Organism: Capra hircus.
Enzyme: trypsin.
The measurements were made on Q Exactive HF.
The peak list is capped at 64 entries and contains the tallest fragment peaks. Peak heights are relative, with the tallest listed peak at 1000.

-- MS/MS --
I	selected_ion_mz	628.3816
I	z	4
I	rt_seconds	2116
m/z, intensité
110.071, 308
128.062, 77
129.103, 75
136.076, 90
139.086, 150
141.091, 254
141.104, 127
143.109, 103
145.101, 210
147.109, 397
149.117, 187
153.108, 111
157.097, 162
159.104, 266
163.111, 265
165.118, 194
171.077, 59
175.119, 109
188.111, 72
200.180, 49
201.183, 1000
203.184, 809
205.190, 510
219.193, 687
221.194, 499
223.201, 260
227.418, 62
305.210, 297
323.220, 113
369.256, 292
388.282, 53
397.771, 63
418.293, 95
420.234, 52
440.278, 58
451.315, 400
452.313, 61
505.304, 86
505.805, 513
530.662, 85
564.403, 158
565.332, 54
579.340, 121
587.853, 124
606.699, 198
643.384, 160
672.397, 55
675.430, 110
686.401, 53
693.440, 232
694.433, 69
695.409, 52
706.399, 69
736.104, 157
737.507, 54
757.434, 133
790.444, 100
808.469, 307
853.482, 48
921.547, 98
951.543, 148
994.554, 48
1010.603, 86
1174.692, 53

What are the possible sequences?
(itraq8)-K(itraq8)GTDFK(itraq8)LN(deam)ELK(itraq8)
Chance of being right: 99%

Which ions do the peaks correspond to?
305.210 -> intact tag; 369.256 -> b1++; 397.771 -> b2++; 451.315 -> y1; 505.805 -> b4++; 530.662 -> b6+++; 564.403 -> y2; 579.340 -> b5++; 606.699 -> b8+++; 675.430 -> y3-H2O; 693.440 -> y3; 737.507 -> b1; 808.469 -> y4; 921.547 -> y5; 1010.603 -> b4